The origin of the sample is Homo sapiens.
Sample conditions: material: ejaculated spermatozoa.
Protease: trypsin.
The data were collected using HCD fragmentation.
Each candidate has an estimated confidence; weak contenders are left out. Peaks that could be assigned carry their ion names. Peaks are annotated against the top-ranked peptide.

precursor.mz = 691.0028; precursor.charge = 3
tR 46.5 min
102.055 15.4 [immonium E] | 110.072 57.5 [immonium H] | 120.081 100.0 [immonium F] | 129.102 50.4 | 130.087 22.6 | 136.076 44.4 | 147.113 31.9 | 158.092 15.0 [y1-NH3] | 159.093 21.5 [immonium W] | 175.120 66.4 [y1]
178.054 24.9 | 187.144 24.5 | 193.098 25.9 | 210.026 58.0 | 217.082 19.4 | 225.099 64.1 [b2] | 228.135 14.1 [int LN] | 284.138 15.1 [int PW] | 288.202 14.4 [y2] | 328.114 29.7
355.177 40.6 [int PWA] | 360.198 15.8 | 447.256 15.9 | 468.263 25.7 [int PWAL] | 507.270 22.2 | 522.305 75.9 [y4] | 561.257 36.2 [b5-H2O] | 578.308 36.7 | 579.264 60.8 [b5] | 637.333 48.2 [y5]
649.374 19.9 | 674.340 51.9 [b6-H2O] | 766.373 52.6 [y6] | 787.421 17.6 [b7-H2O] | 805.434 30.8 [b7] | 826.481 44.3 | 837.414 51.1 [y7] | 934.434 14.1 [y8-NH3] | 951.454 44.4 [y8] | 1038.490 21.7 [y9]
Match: HSPWALLNNSNAEDSFLR 99%
Chemical formula: C91H135N27O29; Cleavages seen: 11 of 17; From protein: Leucine-rich repeat-containing protein 43 (LRRC43, Q8N309); Position in protein: 92-109; Organism: Homo sapiens; Order not fixed by the main ion series: H1-S2, P3-A5, S15-F16